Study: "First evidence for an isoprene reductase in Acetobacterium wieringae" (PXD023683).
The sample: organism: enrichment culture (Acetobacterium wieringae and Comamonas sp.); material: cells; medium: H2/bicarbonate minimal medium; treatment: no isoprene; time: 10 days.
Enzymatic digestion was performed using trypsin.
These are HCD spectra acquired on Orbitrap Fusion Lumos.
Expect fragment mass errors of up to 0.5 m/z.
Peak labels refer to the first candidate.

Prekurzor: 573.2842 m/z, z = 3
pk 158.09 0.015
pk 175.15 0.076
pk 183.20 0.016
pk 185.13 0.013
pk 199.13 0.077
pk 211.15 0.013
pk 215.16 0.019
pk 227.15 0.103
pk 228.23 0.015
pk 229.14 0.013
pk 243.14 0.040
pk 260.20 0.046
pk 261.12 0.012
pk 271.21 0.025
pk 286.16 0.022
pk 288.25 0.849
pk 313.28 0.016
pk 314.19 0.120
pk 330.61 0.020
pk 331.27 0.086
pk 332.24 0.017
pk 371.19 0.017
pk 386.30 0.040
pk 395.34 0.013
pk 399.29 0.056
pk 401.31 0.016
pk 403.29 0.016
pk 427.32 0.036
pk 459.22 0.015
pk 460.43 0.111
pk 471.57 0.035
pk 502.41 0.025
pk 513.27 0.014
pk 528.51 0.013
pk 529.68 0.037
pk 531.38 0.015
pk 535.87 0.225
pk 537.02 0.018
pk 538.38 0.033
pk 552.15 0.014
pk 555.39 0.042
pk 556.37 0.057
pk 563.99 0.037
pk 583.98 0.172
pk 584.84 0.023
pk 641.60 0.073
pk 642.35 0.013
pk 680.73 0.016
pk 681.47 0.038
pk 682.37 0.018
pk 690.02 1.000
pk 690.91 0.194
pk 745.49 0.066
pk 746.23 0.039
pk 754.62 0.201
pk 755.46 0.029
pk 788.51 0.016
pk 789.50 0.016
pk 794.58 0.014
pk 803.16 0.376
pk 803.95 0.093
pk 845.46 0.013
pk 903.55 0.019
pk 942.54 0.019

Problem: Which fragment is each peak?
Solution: 175.15 [y1]; 331.27 [y2]; 502.41 [y8++]; 583.98 [y9++]; 641.60 [y10++]; 690.02 [y11++]; 754.62 [y12++]; 803.16 [y13++]; 535.87 [y13+++]; 314.19 [y2-NH3]; 745.49 [y12-H2O++]; 460.43 [y3 or y11+++]

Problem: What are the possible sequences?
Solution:
  IPEPDYTIEEAERR | 0.99

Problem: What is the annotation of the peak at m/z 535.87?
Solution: Peak at m/z 535.87, assigned y13+++: the last 13 residues (PEPDYTIEEAERR), charge 3+.